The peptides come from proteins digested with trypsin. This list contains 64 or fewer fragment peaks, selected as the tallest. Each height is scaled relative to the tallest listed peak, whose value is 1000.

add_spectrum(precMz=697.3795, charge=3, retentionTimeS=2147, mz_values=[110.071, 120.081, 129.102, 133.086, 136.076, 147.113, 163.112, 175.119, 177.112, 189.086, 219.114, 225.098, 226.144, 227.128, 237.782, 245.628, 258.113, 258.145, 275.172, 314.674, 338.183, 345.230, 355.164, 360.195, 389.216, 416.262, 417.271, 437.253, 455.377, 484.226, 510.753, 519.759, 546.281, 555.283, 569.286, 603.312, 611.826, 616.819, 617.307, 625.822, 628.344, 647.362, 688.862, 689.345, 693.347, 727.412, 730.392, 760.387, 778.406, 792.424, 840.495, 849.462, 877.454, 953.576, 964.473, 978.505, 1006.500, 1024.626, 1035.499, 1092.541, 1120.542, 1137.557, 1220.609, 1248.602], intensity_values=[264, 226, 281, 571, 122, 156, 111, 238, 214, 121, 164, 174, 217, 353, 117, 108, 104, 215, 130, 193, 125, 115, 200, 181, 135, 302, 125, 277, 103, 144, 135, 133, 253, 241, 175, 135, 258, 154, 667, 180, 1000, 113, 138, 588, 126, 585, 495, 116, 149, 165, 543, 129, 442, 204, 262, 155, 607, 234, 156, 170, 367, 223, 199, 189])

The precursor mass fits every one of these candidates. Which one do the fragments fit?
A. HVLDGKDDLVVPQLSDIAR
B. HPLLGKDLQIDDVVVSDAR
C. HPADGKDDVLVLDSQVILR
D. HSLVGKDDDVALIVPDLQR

D, sequence HSLVGKDDDVALIVPDLQR. Matched ions (b and y): 1 for A, 1 for B, 1 for C and 15 for D.

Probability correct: 0.99
Peak labels: {"110.071": "Imm-H", "175.119": "y1", "225.098": "b2", "314.674": "y5++", "338.183": "b3", "360.195": "b7-H2O++", "416.262": "y3", "437.253": "b4", "484.226": "b9++", "569.286": "b11++", "616.819": "b12-H2O++", "617.307": "b12-NH3++", "625.822": "b12++", "628.344": "y5", "727.412": "y6", "840.495": "y7", "953.576": "y8", "1024.626": "y9", "1120.542": "b11-NH3", "1137.557": "b11"}
Probably mixed in: RTPFDLFENQK, charge 2, m/z 697.86; its peaks: y1 147.113, y2 275.172, y3 389.216, b6 730.392, y6 778.406, b7 877.454, b8 1006.500, b10 1248.602